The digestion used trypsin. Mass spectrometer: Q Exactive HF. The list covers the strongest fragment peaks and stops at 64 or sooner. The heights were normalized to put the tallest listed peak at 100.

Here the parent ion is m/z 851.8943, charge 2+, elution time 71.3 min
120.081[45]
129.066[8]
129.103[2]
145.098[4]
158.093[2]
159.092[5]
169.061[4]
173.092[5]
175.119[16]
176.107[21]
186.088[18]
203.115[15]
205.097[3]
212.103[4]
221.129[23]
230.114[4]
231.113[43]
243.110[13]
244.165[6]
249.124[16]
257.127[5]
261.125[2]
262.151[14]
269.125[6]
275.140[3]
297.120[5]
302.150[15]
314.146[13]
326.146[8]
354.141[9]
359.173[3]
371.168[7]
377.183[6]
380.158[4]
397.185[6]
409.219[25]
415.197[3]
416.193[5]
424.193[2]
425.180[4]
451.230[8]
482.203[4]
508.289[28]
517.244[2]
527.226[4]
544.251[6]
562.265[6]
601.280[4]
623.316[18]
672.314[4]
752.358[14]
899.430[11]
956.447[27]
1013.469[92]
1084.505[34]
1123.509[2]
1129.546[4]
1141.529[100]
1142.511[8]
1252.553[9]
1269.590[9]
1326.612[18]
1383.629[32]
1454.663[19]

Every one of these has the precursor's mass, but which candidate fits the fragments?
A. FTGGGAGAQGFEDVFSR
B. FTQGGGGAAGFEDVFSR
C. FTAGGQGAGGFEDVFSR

Best fit: C

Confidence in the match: very strong
Fragment annotation:
- 120.081: imm(F)
- 129.066: int. AG
- 145.098: int. TA-28
- 158.093: y1-17
- 173.092: int. TA
- 175.119: y1
- 186.088: int. GQ
- 205.097: int. GF
- 212.103: int. TAG-18
- 221.129: a2
- 230.114: int. TAG
- 231.113: b2-18
- 243.110: int. GGQ
- 249.124: b2
- 257.127: int. QGA
- 262.151: y2
- 302.150: b3-18
- 314.146: int. AGGQ
- 359.173: b4-18
- 377.183: b4
- 409.219: y3
- 416.193: b5-18
- 508.289: y4
- 544.251: b6-18
- 562.265: b6
- 623.316: y5
- 672.314: b8-18
- 752.358: y6
- 899.430: y7
- 956.447: y8
- 1013.469: y9
- 1084.505: y10
- 1123.509: y11-18
- 1141.529: y11
- 1252.553: y12-17
- 1269.590: y12
- 1326.612: y13
- 1383.629: y14
- 1454.663: y15